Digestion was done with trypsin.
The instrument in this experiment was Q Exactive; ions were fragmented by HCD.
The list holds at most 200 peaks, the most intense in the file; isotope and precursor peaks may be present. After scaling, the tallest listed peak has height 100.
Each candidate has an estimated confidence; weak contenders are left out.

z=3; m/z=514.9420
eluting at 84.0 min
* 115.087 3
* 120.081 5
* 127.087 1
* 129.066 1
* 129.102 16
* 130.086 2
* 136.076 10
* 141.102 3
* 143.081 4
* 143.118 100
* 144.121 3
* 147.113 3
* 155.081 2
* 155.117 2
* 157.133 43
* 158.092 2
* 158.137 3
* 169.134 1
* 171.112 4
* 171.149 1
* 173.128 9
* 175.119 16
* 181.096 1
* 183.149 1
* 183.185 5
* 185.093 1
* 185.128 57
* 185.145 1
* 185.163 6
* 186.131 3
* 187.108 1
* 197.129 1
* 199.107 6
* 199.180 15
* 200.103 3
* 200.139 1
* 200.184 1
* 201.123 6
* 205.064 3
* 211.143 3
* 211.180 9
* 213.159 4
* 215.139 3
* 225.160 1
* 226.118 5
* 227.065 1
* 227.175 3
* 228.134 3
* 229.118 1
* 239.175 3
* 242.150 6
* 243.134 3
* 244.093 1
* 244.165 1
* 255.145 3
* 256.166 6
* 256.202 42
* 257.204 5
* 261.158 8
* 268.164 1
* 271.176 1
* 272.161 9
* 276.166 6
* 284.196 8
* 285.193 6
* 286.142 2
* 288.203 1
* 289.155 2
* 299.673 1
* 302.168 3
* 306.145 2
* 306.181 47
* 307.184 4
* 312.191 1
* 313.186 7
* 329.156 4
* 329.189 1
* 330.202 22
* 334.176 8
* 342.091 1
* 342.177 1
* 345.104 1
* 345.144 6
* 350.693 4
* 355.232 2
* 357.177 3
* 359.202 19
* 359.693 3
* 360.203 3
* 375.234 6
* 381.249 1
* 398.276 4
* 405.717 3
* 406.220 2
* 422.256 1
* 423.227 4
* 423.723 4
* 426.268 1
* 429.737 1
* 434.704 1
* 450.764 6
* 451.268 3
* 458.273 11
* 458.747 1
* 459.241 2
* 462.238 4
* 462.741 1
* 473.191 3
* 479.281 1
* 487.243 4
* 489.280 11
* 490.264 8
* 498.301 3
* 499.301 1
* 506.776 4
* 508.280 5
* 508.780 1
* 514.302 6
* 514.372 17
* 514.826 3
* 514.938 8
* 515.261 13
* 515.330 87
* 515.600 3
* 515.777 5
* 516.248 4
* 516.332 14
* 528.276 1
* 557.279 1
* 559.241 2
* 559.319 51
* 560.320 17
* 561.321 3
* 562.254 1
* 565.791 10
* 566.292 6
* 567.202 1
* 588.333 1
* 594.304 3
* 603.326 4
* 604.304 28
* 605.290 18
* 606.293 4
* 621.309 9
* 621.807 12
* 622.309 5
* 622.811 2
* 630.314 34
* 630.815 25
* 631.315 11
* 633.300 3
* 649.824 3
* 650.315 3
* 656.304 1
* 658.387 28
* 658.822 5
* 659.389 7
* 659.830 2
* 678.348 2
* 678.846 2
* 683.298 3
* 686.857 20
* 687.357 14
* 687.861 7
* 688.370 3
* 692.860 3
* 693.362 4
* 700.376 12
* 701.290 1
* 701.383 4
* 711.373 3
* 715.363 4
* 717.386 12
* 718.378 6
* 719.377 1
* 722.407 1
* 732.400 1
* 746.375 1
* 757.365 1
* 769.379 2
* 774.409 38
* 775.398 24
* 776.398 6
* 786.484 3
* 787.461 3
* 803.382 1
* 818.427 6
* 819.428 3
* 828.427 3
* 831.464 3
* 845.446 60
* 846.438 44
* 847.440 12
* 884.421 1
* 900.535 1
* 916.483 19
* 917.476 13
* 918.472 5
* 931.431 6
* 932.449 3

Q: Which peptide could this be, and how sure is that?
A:
1) [+57.0215]-LLEDDNKVTVSPR [0.85]

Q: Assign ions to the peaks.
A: a1 143.12, y5 559.32, a2 256.20, y11^2 630.31, y6 658.39, y11^2+i 630.82, y12^2 686.86, y3 359.20, y5+i 560.32, y1 175.12, y12^2+i 687.36, y11-NH3^2 621.81, y11^2+2i 631.32, y4 458.27, y10^2 565.79, y11-H2O^2 621.31, b2 284.20, parent^3 514.94, y6+i 659.39, y12^2+2i 687.86, y8^2 450.76, y10^2+i 566.29, y11-NH3^2+i 622.31, y9^2 508.28, a2+i 257.20, b1 171.11, y2-NH3 255.15, a1+i 144.12, y8^2+i 451.27, y7 786.48, y5+2i 561.32, y3+i 360.20, int. LEDD 473.19, y1-NH3 158.09, y12-NH3^2+i 678.85, y11-NH3^2+2i 622.81, y12-NH3^2 678.35, int. DDN 345.10, y10-NH3^2 557.28, b7-NH3^2 434.70, y9^2+i 508.78, y3-NH3 342.18

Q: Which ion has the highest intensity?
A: The peak at m/z 143.118 is the ion a1, which here means the first residue (L), charge 1+, minus CO.

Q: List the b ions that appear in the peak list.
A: b1 and b2.

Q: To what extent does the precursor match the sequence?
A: The computed m/z is 514.9423; the error is therefore -0.5 ppm.

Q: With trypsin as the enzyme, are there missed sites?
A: Uncut after K7; total 1.